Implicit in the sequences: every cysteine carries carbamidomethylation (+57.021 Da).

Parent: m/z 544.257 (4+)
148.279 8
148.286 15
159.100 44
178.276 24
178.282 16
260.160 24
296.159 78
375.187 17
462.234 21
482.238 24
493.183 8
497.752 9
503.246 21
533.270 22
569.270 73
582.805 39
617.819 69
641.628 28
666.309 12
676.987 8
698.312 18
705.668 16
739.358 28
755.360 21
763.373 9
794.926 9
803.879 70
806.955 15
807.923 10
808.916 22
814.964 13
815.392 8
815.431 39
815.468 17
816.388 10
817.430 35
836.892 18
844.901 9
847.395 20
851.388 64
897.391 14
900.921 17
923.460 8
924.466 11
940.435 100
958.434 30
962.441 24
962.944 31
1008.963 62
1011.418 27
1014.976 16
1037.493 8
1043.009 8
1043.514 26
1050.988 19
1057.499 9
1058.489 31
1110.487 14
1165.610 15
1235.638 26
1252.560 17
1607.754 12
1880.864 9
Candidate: ELDQYGQCVAAKPESWHR - 99%
Calculated monoisotopic mass: 2173.0011 Da | Backbone bonds with an ion: 15 of 17 | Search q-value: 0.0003 | Protein: Coiled-coil-helix-coiled-coil-helix domain-containing protein 5 (Chchd5, Q9CQP3) | Taxon: Mus musculus | Order taken from the database: G6-Q7, K12-P13
Explained peaks:
148.279 8 ?
148.286 15 ?
159.100 44 z1
178.276 24 ?
178.282 16 ?
260.160 24 c2
296.159 78 z2
375.187 17 c3
462.234 21 z7++
482.238 24 z3
493.183 8 ?
497.752 9 z8++
503.246 21 c4
533.270 22 z9++
569.270 73 z4
582.805 39 z10++
617.819 69 ?
641.628 28 ?
666.309 12 c5
676.987 8 z17+++
698.312 18 z5
705.668 16 ?
739.358 28 c13++
755.360 21 z13++
763.373 9 ?
794.926 9 ?
803.879 70 c14++
806.955 15 ?
807.923 10 ?
808.916 22 ?
814.964 13 ?
815.392 8 ?
815.431 39 ?
815.468 17 ?
816.388 10 ?
817.430 35 ?
836.892 18 z14++
844.901 9 ?
847.395 20 c15++
851.388 64 c7
897.391 14 ?
900.921 17 z15++
923.460 8 z7
924.466 11 z7+H
940.435 100 c16++
958.434 30 z16++
962.441 24 ?
962.944 31 ?
1008.963 62 c17++
1011.418 27 c8
1014.976 16 z17++
1037.493 8 ?
1043.009 8 ?
1043.514 26 ?
1050.988 19 ?
1057.499 9 ?
1058.489 31 ?
1110.487 14 c9
1165.610 15 z10+H
1235.638 26 ?
1252.560 17 c11
1607.754 12 ?
1880.864 9 ?

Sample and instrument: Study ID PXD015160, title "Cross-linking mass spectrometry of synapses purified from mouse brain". Species of origin: Mus musculus. Experimental condition: material: hippocampal synaptosomes; treatment: DSSO cross-linking. The proteins were cleaved with trypsin. Acquired on LTQ Orbitrap with ETD.